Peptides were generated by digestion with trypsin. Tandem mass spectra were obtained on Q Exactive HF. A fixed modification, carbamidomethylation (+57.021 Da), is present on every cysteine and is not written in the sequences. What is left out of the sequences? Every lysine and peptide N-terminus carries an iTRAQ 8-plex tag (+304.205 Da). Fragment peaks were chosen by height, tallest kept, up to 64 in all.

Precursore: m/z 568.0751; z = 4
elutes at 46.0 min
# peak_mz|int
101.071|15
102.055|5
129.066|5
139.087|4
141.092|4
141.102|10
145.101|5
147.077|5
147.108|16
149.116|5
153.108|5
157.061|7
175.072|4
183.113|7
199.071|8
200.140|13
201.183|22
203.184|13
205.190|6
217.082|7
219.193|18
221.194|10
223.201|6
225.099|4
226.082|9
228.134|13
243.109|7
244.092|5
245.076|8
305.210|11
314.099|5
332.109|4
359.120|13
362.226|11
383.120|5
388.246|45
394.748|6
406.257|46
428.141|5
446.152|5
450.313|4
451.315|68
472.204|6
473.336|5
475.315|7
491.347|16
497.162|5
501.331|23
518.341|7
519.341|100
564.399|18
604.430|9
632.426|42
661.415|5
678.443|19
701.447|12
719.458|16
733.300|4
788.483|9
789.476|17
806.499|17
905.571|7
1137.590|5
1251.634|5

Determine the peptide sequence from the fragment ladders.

Precursor m/z 568.0751, charge 4+, neutral mass 2268.271 Da.

y series, C-terminal residue first, counted from water plus a proton (19.018):
y1 451.315: +432.297 = K(+304.21)
y2 564.399: +113.084 = L/I
y3 678.443: +114.044 = N
y5 905.571: +227.128 = maybe A + R, or L/I + N, or Q + V; order not shown
Subtract the last y ion from the whole peptide (MH+): 1363.71 = an unresolved gap

Stepping through the b ions from the N-terminus, beginning from a proton (1.007):
b1 406.257: +405.250 = T with the terminal +304.21
b2 519.341: +113.084 = L/I
b3 632.426: +113.085 = L/I
b4 719.458: +87.032 = S
b5 806.499: +87.041 = S
b 1137.590: +331.091 = an unresolved gap
b 1251.634: +114.044 = N

Given the precursor mass, the b ion at 1251.634 and the y ion at 905.571 break bonds that are 113.08 apart: L/I

Sequence with mass gaps: TLLSS{331.091}NL{227.128}NLK. Each L may be isoleucine.

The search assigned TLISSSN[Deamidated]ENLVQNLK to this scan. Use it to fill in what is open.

SN[Deamidated]E accounts for the 331.091 gap (calc. 331.102).
VQ accounts for the 227.128 gap (calc. 227.127).
The whole peptide comes to 2268.279 Da, against 2268.271 measured.

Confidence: 0.85
Alternatives: TLISSSNEN[Deamidated]LVQNLK [0.10]
Interpreted peaks under the best match: 101.071 Imm-Q, 102.055 Imm-E, 147.077 int. SS-CO, 157.061 int. SS-H2O, 175.072 int. SS, 200.140 int. NL-CO, 217.082 int. N[Deamidated]E-CO, 226.082 int. EN-H2O, 228.134 int. NL, 243.109 int. QN, 244.092 int. EN, 245.076 int. N[Deamidated]E, 305.210 tag ion, 314.099 int. SN[Deamidated]E-H2O, 332.109 int. SN[Deamidated]E, 359.120 int. N[Deamidated]EN, 406.257 b1, 446.152 int. SN[Deamidated]EN, 451.315 y1, 472.204 int. N[Deamidated]ENL, 491.347 a2, 501.331 b2-H2O, 519.341 b2, 564.399 y2, 604.430 a3, 632.426 b3, 661.415 y3-NH3, 678.443 y3, 701.447 b4-H2O, 719.458 b4, 788.483 b5-H2O, 789.476 y4-NH3, 806.499 b5, 905.571 y5, 1137.590 b8, 1251.634 b9